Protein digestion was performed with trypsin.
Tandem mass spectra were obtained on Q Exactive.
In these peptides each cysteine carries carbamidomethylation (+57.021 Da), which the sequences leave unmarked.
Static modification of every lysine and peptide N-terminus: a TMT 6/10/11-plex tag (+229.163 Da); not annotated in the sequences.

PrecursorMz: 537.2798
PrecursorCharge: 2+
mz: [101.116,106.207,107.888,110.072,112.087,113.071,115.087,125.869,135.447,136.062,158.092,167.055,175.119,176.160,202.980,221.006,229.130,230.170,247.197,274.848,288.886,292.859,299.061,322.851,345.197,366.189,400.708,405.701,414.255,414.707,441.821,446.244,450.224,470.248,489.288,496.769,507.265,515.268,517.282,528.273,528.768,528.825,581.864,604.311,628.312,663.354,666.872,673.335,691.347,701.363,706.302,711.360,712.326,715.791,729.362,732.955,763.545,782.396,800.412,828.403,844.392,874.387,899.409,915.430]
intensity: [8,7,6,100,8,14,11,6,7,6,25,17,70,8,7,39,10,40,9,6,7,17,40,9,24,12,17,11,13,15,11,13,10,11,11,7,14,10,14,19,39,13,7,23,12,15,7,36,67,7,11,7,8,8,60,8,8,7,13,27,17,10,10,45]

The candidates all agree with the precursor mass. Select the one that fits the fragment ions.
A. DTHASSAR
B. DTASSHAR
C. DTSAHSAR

B

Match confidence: 0.99
Fragment annotation:
y1+: 175.119
y4+: 470.248
y6+: 628.312
y7+: 729.362
b1+: 345.197
b2+: 446.244
b3+: 517.282
b4+: 604.311
b5+: 691.347
b6+: 828.403
b6++: 414.707
b7++: 450.224
y1-NH3+: 158.092
y2-NH3+: 229.130
y3-NH3+: 366.189
y7-H2O+: 711.360
b5-H2O+: 673.335
b6-H2O++: 405.701
a3+: 489.288
a5+: 663.354
a6+: 800.412
prec-H2O++: 528.273
prec-NH3++: 528.768
imm(H): 110.072
imm(R-NH3): 112.087
intact tag: 230.170